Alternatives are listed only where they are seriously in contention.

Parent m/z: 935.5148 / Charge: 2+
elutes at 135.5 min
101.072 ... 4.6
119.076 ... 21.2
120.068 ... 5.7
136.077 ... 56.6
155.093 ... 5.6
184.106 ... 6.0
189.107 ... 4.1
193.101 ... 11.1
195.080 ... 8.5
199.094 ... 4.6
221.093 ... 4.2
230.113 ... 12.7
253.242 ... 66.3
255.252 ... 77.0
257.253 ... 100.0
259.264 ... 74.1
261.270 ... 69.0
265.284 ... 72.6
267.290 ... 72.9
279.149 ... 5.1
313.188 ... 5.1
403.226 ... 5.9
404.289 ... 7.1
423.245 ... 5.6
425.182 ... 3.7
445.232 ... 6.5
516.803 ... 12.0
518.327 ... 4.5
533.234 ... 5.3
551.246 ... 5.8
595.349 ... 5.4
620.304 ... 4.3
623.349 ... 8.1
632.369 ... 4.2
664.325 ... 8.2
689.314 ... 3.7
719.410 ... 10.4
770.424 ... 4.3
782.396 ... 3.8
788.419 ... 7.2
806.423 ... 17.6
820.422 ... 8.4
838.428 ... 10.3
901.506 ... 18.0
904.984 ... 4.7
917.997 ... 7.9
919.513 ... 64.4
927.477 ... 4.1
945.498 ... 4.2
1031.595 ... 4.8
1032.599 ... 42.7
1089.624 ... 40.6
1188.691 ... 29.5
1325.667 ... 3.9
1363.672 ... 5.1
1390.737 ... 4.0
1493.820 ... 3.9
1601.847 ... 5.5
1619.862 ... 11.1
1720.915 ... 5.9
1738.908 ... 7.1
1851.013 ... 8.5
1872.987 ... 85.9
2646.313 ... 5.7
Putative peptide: [TMTpro]-VNNSSLIGVGYTQTL, 99%
Theoretical neutral mass: 1869.0168 Da
Species: Cricetulus griseus
Measured neutral mass: 1869.015 Da
Peptide ends: one end was not made by the enzyme
Order not fixed by the main ion series: G10-T14
Fragment matches:
838.428: y8
404.289: b1
518.327: b2
632.369: b3
719.410: b4
806.423: b5
919.513: b6
1032.599: b7
1089.624: b8
1188.691: b9
1738.908: b14
445.232: y4-NH3
664.325: y6-H2O
820.422: y8-H2O
788.419: b5-H2O
901.506: b6-H2O
1619.862: b13-H2O
1720.915: b14-H2O
101.072: immonium Q
136.077: immonium Y

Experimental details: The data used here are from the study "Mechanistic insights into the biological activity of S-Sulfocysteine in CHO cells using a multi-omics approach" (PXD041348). Material from Cricetulus griseus was analysed. Sample details: run type: fraction series; strain: CHO-K1 GS; material: cells; extract: tryptic peptides, high pH reversed-phase fraction; fraction: fraction 3. Peptides were produced with trypsin as the protease. Analysis was carried out on timsTOF Pro.